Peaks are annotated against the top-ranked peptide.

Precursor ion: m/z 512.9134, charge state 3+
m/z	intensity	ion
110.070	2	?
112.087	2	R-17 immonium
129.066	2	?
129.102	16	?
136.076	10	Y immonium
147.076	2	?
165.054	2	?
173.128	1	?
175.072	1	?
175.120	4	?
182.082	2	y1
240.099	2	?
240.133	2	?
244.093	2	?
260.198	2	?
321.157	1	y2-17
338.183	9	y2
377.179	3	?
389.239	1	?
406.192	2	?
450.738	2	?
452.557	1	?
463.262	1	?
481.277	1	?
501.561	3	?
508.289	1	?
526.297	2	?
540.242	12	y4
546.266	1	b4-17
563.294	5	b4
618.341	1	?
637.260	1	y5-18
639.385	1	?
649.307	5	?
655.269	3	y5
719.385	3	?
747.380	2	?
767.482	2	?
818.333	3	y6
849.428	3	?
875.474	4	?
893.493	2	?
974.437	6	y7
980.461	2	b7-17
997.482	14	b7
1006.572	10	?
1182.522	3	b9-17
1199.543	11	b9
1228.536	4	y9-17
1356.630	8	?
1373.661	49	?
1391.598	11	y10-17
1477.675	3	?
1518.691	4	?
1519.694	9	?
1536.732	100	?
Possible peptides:
1) KYRDRYDSDRY | 99%
Molecular formula: C66H97N21O22 | Calculated monoisotopic mass: 1535.7117 Da | Precursor error: +4.3 ppm | Share of listed intensity explained: 27% | Observed mass: 1535.718 Da

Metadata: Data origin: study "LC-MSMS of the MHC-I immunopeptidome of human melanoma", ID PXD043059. organism=Homo sapiens. The sample: extract: MHC class I immunoprecipitated peptides. Was there a digestion step? No, the peptides were measured without protease treatment. Instrument of acquisition: orbitrap.